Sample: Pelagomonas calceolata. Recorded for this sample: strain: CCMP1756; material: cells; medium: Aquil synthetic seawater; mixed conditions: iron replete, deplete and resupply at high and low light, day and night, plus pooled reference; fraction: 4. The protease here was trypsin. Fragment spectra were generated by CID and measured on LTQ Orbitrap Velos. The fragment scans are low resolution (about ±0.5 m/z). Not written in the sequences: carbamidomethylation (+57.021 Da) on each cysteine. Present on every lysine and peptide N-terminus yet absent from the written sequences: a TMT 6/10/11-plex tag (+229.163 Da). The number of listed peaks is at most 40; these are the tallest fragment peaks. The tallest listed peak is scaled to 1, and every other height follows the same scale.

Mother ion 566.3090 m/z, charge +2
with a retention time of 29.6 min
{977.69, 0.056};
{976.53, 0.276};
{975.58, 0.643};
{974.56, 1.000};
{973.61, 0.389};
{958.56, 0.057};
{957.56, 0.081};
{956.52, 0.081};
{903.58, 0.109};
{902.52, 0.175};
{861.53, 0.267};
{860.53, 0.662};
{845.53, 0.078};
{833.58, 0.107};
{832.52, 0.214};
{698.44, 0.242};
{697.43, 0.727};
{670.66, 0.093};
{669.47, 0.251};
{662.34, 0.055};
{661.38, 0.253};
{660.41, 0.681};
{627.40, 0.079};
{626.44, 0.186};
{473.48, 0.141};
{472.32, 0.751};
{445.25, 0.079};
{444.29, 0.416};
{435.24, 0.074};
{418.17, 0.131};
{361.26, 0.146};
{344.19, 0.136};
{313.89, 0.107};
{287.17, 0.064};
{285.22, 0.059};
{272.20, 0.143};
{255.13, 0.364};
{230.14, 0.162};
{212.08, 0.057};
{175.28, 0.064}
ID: GGQPGAYPR
Certainty: confident
Mods: only the fixed ones | Share of listed intensity explained: 59% | Cleavages seen: 7 of 8 | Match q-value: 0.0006 | Measured neutral mass: 1130.603 Da | Order taken from the database: P4-G5
Peak labels: 175.28 = y1, 272.20 = y2, 435.24 = y3, 660.41 = y6, 845.53 = y8, 287.17 = b1, 344.19 = b2, 472.32 = b3, 626.44 = b5, 697.43 = b6, 860.53 = b7, 957.56 = b8, 418.17 = y3-NH3, 444.29 = a3, 669.47 = a6, 832.52 = a7, 473.48 = b3 13C, 627.40 = b5 13C, 661.38 = y6 13C, 698.44 = b6 13C, 861.53 = b7 13C, 958.56 = b8 13C